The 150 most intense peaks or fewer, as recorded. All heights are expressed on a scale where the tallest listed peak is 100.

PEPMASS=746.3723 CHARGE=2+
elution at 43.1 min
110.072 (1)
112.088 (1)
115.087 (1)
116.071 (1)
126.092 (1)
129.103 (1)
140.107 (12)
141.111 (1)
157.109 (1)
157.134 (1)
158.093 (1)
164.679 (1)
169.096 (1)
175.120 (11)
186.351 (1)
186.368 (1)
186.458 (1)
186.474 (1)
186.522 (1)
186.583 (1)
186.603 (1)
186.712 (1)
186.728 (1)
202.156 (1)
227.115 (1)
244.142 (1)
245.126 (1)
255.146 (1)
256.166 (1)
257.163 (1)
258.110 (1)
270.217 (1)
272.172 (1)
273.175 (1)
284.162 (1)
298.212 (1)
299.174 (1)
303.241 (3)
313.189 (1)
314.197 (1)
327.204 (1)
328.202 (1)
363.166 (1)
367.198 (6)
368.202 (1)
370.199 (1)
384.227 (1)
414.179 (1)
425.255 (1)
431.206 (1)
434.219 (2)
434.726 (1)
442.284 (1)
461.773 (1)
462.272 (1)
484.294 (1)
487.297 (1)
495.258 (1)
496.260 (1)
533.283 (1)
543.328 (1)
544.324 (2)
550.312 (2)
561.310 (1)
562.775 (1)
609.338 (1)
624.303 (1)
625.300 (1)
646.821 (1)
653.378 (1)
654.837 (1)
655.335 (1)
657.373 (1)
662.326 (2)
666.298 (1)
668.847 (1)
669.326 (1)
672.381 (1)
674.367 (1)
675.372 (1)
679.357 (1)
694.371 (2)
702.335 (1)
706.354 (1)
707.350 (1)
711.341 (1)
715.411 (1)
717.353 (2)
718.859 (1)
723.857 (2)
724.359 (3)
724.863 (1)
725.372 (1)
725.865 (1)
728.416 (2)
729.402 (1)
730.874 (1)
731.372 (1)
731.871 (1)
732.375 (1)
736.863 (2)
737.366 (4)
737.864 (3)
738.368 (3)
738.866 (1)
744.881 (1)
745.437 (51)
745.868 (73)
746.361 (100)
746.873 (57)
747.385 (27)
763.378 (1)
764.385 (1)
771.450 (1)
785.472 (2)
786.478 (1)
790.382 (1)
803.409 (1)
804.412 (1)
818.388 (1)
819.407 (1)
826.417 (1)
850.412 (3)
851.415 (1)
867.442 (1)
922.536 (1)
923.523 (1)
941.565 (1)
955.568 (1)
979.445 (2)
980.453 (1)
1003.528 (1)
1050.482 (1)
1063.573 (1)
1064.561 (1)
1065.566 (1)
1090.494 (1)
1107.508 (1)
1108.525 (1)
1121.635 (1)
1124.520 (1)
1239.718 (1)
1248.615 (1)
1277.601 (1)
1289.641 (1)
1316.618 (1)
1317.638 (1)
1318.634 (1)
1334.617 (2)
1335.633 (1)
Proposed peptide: SRMNSLEMTPAVR
Confidence: 90%
Calculated monoisotopic mass: 1490.7334 Da | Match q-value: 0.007 | Species: Homo sapiens | Observed mass: 1490.730 Da
Interpreted peaks: imm R-NH3 at 112.088, y_1-H2O at 157.109, y_1-NH3 at 158.093, y_1 at 175.120, b_2-NH3 at 227.115, b_2 at 244.142, y_2-NH3 at 257.163, y_3-NH3 at 328.202, y_4-NH3 at 425.255, y_4 at 442.284, y_5 at 543.328, y_6 at 674.367, y_6 iso1 at 675.372, precursor-H2O²⁺ at 737.366, precursor-H2O²⁺ iso1 at 737.864, precursor-H2O²⁺ iso2 at 738.368, precursor-H2O²⁺ iso3 at 738.866, y_7 at 803.409, y_7 iso1 at 804.412, b_7 at 818.388, y_9 at 1003.528, b_9 at 1050.482, y_11 at 1248.615, a_12 at 1289.641, b_12 at 1317.638, b_12 iso1 at 1318.634

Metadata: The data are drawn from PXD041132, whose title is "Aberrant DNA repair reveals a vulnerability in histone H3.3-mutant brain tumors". Organism of origin: Homo sapiens. The sample: strain: U2OS; material: cells (histone gel bands from total extract). Digestion enzyme: trypsin. Spectra from Q Exactive HF, fragmentation method HCD.